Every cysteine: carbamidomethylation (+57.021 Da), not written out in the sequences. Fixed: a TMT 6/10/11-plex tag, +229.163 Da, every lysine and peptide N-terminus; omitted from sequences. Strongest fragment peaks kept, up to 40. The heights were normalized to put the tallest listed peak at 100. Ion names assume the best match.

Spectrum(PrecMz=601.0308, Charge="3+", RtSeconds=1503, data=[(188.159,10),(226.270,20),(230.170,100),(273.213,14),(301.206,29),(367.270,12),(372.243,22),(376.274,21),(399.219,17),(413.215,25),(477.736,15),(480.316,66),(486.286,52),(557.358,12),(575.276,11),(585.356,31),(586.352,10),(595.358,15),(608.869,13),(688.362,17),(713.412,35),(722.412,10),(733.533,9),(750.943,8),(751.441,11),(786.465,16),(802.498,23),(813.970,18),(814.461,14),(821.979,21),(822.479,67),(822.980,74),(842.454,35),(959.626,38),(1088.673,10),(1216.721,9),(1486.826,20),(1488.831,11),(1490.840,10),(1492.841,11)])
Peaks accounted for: 376.274 -> y1, 733.533 -> y2, 367.270 -> y2²⁺, 959.626 -> y4, 480.316 -> y4²⁺, 1088.673 -> y5, 1216.721 -> y6, 608.869 -> y6²⁺, 750.943 -> y9²⁺, 301.206 -> b1, 372.243 -> b2, 486.286 -> b3, 585.356 -> b4, 713.412 -> b5, 842.454 -> b6, 273.213 -> a1, 557.358 -> a4, 814.461 -> a6, 595.358 -> parent-NH3³⁺, 413.215 -> internal ANVQ, 230.170 -> cleaved tag, 751.441 -> y9²⁺ M+1
Candidate: AANVQEPEKK - near certain, 99%
Mods: only the fixed ones | Elemental formula: C71[13C]12H140N17[15N]3O23 | Theoretical neutral mass: 1800.0714 Da | Share of listed intensity explained: 61% | Cleavages seen: 8 of 9 | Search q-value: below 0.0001 | Observed mass: 1800.071 Da | Order not fixed by the main ion series: P7-E8

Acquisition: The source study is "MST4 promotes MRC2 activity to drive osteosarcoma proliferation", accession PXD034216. The biological source of the sample is Homo sapiens. Conditions of this sample: strain: SaOS-2; material: osteosarcoma cells; tmt mix: MST4 overexpression and empty vector control, three replicates each. Enzyme: trypsin. Instrument and fragmentation method: Orbitrap Fusion, HCD.